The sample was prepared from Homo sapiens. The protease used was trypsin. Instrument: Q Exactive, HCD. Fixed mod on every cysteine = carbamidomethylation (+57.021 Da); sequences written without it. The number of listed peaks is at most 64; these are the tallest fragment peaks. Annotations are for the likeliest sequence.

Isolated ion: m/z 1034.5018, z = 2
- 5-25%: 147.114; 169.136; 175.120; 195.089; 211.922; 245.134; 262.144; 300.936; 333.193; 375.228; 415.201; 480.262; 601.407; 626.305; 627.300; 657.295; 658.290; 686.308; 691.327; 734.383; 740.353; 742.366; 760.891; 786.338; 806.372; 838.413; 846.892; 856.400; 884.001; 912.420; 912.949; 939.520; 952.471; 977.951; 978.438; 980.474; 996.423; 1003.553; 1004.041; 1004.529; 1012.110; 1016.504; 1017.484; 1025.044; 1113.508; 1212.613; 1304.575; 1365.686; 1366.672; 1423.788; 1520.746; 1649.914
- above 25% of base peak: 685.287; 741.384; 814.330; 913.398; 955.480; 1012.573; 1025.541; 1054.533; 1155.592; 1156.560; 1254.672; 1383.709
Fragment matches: 175.12 (y1), 333.19 (y3), 480.26 (y4), 741.38 (y6), 856.40 (y7), 955.48 (y8), 1054.53 (y9), 1155.59 (y10), 1254.67 (y11), 1383.71 (y12), 1520.75 (y13), 760.89 (y13++), 846.89 (y15++), 912.42 (y16++), 977.95 (y17++), 245.13 (b2), 685.29 (b6), 814.33 (b7), 913.40 (b8), 1113.51 (b10), 1365.69 (y12-H2O), 1366.67 (y12-NH3), 838.41 (y15-NH3++), 996.42 (b9-H2O), 786.34 (b14-NH3++), 657.30 (a6), 195.09 (internal-GH)
Candidate: LMMDGHEVTVVDNFFTGR (99%)
Elemental formula: C90H138N24O28S2
Share of listed intensity explained: 50%
Bond coverage: 14 of 17
Protein's organism: Homo sapiens
Residues the ladder does not order: D4-G5, N13-F14, T16-G17